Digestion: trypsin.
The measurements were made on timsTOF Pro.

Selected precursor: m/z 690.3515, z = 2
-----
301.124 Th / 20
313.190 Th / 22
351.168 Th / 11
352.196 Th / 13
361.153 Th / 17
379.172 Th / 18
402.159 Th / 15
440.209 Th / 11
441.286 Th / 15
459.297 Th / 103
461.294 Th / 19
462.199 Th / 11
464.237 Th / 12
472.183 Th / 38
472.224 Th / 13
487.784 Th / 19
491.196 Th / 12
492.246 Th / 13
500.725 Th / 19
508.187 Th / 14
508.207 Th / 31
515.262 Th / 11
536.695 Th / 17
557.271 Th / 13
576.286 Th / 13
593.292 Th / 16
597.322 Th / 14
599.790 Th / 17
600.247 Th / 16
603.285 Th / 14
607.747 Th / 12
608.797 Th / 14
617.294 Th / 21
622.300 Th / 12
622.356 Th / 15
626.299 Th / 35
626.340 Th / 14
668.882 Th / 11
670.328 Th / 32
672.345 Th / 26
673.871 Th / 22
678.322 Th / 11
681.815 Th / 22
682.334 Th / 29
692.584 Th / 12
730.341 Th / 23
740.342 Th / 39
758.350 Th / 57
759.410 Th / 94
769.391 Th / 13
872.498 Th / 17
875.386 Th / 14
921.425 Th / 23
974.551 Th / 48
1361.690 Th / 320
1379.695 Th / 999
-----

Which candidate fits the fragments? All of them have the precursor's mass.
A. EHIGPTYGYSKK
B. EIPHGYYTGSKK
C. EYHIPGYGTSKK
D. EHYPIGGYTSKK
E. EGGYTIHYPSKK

E, peptide EGGYTIHYPSKK. Ion matches (b and y): 1 for A, 1 for B, 1 for C, 2 for D and 9 for E.

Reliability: firm
Labelled peaks: y4 459.297 | y5 622.356 | y6 759.410 | y7 872.498 | y10++ 597.322 | b5 508.207 | b7 758.350 | b8 921.425 | b11++ 617.294 | y4-H2O 441.286 | b6-H2O 603.285 | b7-H2O 740.342 | b9-H2O++ 500.725 | b11-NH3++ 608.797 | precursor 1379.695